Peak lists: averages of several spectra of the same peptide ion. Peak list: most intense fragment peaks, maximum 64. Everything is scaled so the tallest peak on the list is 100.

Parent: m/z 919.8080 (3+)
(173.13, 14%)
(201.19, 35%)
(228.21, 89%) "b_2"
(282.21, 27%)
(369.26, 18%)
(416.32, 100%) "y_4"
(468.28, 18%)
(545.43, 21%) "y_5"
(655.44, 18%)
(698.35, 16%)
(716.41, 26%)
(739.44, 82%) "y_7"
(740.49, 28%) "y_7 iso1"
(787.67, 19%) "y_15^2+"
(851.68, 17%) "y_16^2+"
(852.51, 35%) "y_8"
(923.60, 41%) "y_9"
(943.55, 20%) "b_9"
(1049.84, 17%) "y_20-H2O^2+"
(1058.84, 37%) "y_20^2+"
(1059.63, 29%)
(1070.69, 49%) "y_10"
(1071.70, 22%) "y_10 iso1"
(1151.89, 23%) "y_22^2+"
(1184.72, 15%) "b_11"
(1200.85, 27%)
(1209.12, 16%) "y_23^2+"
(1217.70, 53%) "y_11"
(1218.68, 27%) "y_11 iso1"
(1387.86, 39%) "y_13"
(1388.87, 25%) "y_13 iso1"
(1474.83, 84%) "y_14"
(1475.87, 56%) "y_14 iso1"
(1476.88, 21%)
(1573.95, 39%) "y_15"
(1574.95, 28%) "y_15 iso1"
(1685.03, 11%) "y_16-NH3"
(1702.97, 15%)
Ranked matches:
1. NLLN[+0.9840]GEVSDLQVSGLFFAIGHEPATK: 0.80
2. NLLNGEVSDLQ[+0.9840]VSGLFFAIGHEPATK: 0.15

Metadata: Sample source (organism): Zea mays. Fragmentation by HCD. Fragment tolerance: 0.5 m/z.